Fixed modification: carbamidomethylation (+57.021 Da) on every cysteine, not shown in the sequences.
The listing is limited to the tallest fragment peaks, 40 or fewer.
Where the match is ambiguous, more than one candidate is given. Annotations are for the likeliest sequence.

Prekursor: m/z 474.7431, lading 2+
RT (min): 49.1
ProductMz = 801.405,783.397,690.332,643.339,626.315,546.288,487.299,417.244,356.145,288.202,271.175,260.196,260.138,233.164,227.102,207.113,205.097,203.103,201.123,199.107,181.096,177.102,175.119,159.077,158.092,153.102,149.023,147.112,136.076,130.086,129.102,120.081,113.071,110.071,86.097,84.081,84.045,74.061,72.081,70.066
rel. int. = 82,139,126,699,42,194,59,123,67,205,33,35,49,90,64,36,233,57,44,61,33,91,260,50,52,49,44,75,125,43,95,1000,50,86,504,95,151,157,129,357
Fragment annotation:
imm. P	70.066
imm. T	74.061
imm. E-18	84.045
imm. L/I	86.097
imm. F	120.081
y1-17	158.092
int GT	159.077
y1	175.119
a2	177.102
int TP-18	181.096
int TP	199.107
b2	205.097
int PE	227.102
y2-17	271.175
y2	288.202
int PEE	356.145
y3	417.244
y4	546.288
y5-17	626.315
y5	643.339
y7-18	783.397
y7	801.405
Call: FGTPEELR - secure
Formula: C42H65N11O14; Calculated monoisotopic mass: 947.4712 Da; Mass error: +0.4 ppm; Explained intensity: 78%; Neutral mass: 947.472 Da; Stretches of unproven order: none

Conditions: Taxonomy: Schistosoma mansoni. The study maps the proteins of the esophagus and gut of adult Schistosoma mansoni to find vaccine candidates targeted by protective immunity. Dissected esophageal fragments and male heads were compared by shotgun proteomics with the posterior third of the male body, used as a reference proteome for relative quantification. Experimental condition: material: male posterior third (back end); time: adult, 45 days after mouse infection; sex: male. Digestion of the proteins employed trypsin.